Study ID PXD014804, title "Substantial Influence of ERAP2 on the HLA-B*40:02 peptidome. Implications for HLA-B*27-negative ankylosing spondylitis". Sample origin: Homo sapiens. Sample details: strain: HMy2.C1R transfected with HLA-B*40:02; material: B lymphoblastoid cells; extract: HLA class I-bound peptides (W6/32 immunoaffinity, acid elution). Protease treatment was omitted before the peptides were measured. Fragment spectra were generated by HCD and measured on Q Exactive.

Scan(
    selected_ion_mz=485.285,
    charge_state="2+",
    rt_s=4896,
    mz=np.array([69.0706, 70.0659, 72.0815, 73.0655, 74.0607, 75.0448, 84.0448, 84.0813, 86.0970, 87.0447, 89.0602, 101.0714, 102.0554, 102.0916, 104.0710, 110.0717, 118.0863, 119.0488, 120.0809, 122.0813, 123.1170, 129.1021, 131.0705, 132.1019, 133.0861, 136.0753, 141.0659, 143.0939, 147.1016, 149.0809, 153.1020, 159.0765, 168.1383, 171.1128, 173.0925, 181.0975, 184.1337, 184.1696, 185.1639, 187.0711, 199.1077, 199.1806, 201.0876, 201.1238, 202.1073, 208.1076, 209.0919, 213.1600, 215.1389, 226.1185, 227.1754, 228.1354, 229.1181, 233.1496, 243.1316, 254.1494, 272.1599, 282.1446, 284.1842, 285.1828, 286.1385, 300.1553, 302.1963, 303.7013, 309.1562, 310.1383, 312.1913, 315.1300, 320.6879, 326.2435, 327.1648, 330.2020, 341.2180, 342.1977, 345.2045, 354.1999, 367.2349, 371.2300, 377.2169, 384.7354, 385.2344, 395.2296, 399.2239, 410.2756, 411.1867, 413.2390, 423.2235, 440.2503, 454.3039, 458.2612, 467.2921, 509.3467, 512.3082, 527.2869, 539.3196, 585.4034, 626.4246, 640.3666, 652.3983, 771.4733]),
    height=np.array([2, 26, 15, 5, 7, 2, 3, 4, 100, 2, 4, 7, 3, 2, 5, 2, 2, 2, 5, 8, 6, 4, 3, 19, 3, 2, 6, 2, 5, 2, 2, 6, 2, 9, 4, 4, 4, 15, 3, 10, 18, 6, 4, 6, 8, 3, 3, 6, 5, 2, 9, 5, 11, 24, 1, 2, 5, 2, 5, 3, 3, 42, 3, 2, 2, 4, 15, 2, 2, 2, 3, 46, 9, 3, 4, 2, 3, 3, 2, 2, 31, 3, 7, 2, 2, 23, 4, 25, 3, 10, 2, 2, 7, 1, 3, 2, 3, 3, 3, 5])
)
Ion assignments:
mz,ion
132.1019,y1 +L
233.1496,y2 +T
330.2020,y3 +P
458.2612,y4 +Q
187.0711,b2 +AD
300.1553,b3 +I
413.2390,b4 +L
512.3082,b5 +V
640.3666,b6 +Q
215.1389,y2-18
312.1913,y3-18
440.2503,y4-18
539.3196,y5-18
652.3983,y6-18
282.1446,b3-18
395.2296,b4-18
159.0765,a2
272.1599,a3
171.1128,internal-PT-28
181.0975,internal-PT-18
185.1639,internal-LV-28
199.1077,internal-PT
199.1806,internal-IL-28
201.1238,internal-DI-28
213.1600,internal-LV
226.1185,internal-QP
227.1754,internal-IL
228.1354,internal-VQ
229.1181,internal-DI
309.1562,internal-QPT-18
326.2435,internal-ILV
327.1648,internal-QPT
341.2180,internal-LVQ
454.3039,internal-ILVQ
70.0659,Imm-P
72.0815,Imm-V
74.0607,Imm-T
84.0448,Imm-Q-17
86.0970,Imm-L/I
101.0714,Imm-Q
What it could be:
  ADILVQPTL (almost certain, 99%)
Modified residues: none
Chemical formula: C44H76N10O14
Theoretical neutral mass: 968.5542 Da
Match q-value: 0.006
Organism: Homo sapiens
Neutral mass: 968.555 Da